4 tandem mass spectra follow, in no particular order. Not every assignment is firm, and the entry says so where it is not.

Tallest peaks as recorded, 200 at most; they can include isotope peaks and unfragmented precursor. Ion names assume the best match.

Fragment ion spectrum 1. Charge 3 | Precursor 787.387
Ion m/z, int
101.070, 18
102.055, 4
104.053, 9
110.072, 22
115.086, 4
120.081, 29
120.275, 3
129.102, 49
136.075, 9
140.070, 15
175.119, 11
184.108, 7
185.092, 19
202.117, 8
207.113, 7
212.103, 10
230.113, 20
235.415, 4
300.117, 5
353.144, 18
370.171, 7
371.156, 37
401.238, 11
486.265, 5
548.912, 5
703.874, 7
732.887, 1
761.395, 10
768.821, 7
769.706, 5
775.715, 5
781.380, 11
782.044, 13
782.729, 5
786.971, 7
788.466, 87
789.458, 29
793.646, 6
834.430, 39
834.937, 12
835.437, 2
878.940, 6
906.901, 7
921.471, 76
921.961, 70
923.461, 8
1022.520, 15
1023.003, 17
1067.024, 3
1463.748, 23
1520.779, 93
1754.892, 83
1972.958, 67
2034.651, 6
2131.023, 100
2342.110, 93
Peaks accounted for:
175.119 y1 +R
703.874 y15²⁺
1463.748 y16 +G
1520.779 y17 +G
834.430 y18²⁺ +F
1754.892 y19 +S
921.471 y20²⁺ +S
1972.958 y21 +M
2131.023 y23 +SA
230.113 b2 +QT
212.103 b2-H2O
300.117 b3-NH3
370.171 b4-H2O
371.156 b4-NH3
101.070 a1
202.117 a2
781.380 precursor-H2O³⁺
104.053 M immonium
120.081 F immonium
834.937 y18²⁺+i
835.437 y18²⁺+2i
Call: QTSAMSSFGGTGGGSVRIGSGGVFR, 90%
Explained intensity: 53%
Bond coverage: 9 of 24
Protein: Keratin, type I cytoskeletal 19 (Krt19, P19001)

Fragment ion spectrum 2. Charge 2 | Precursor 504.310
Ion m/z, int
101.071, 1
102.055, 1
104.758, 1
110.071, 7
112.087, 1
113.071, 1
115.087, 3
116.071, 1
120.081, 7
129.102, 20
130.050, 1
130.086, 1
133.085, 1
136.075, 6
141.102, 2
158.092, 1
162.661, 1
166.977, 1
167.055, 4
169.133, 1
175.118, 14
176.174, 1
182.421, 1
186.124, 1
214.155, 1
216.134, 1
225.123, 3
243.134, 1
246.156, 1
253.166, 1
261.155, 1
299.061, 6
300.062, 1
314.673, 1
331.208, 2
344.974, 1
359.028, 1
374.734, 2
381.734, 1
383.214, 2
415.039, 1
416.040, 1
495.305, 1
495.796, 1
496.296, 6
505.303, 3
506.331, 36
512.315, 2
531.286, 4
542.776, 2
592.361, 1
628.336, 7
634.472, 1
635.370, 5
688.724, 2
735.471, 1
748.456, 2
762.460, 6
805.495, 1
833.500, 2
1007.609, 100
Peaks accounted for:
175.118 y1 +R
246.156 y2 +A
383.214 y3 +H
496.296 y4 +I
130.050 b1 +[Acetyl]-S
243.134 b2 +I
512.315 b4 +LR
762.460 b6 +IH
381.734 b6²⁺
833.500 b7 +A
158.092 y1-NH3
635.370 y5-NH3
748.456 y6-NH3
374.734 y6-NH3²⁺
225.123 b2-H2O
102.055 a1
495.305 precursor-H2O²⁺
495.796 precursor-NH3²⁺
1007.609 precursor
110.071 H immonium
112.087 R-NH3 immonium
Call: [Acetyl]-SILRIHAR, 99%
Explained intensity: 55%
Bond coverage: 6 of 7

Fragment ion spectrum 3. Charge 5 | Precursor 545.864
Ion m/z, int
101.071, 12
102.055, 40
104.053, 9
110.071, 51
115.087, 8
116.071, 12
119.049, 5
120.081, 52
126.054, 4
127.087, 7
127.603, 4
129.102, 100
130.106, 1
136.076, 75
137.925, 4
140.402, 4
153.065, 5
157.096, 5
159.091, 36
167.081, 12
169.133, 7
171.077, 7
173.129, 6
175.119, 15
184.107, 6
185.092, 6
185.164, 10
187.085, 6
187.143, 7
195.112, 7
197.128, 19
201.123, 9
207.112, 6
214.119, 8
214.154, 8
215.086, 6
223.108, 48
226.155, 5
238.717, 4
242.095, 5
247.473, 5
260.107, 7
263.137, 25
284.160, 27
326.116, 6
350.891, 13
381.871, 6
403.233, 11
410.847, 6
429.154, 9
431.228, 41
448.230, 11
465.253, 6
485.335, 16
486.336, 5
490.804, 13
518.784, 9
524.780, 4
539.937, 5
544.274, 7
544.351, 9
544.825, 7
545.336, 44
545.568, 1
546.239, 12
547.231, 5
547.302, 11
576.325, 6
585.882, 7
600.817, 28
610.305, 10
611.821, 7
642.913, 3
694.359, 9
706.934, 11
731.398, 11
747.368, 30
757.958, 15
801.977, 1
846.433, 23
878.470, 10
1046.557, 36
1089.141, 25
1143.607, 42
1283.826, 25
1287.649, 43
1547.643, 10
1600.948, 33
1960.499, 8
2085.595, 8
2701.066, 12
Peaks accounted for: nothing assigned
Call: none found

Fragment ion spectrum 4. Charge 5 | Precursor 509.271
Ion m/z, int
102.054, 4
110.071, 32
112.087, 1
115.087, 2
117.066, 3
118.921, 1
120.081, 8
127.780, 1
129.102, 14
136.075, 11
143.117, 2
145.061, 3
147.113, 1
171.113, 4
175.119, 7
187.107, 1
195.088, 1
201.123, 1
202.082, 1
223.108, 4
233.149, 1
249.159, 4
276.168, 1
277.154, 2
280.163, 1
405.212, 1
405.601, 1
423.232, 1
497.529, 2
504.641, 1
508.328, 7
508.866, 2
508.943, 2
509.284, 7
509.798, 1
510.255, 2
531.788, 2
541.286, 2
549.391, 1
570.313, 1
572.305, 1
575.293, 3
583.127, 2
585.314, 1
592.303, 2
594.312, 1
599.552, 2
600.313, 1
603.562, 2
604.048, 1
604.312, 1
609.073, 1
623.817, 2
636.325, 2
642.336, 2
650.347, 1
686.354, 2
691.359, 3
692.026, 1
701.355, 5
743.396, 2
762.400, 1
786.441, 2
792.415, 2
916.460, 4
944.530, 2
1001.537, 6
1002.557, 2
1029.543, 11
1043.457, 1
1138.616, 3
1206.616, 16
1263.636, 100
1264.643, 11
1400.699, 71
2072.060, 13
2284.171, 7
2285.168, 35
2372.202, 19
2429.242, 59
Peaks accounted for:
175.119 y1 +R
276.168 y2 +T
636.325 y6
792.415 y8 +GV
531.788 y11²⁺ +GGR
575.293 y12²⁺ +S
1206.616 y13 +G
1263.636 y14 +G
1400.699 y15 +H
642.336 y20³⁺
2072.060 y21 +F
691.359 y21³⁺
743.396 y23³⁺ +GV
2285.168 y24 +G
762.400 y24³⁺
2372.202 y25 +S
2429.242 y26 +G
171.113 b2 +IG
423.232 b9²⁺
1029.543 b11 +PS
623.817 y14-NH3²⁺
600.313 b7-H2O
143.117 a2
117.066 internal GS-CO
145.061 internal GS
187.107 internal VS
195.088 internal HG
201.123 internal SI
202.082 internal GSG
110.071 H immonium
112.087 R-NH3 immonium
120.081 F immonium
1264.643 y14+i
Call: IGSGGVFRAPSIHGGSGGRGVSVSSTR, 98%
Explained intensity: 78%
Bond coverage: 17 of 26
Protein: Keratin, type I cytoskeletal 19 (Krt19, P19001)

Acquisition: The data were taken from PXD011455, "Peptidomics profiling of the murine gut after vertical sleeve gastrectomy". Sample organism: Mus musculus. Recorded for this sample: extract: 80% acetonitrile supernatant, HLB solid phase extraction, reduced and alkylated peptides. The digesting enzyme was trypsin. Instrument: Q Exactive.